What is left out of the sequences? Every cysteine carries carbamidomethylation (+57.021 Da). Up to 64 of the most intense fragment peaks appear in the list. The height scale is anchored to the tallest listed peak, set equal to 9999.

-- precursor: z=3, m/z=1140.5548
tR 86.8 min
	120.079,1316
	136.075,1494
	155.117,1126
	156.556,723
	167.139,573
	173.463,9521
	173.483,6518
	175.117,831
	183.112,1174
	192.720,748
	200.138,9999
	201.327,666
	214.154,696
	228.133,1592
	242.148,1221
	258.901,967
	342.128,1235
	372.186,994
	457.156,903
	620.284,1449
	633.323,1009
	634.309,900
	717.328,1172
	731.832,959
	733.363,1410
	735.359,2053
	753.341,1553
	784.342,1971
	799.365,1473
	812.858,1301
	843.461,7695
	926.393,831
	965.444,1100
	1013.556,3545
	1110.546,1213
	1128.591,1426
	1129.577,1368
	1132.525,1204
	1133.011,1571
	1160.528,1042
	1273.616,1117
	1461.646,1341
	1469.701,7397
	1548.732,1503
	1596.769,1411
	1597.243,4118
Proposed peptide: NIPTTANEFLTHEGYYVPDEN[Deamidated]GLPIGQSVSR (toss-up, 60%)
Neutral mass: 3418.643 Da
Identified fragments: 120.079: imm. F; 136.075: imm. Y; 175.117: y1; 200.138: a2; 228.133: b2; 342.128: int(PDE); 372.186: int(GQSV); 457.156: int(PDEN[Deamidated]); 633.323: y6; 735.359: y14++; 843.461: y8; 1013.556: y10; 1128.591: y11; 1469.701: y14; 1596.769: y29++

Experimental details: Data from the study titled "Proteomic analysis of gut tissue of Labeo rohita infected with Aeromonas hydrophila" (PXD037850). Sampled organism(s): Labeo rohita. Recorded for this sample: material: intestine tissue; treatment: vehicle (PBS injection); time: 48 hours post infection. Digestion protease: trypsin. The peptide ions were fragmented by HCD; the mass spectrometer was Orbitrap Fusion.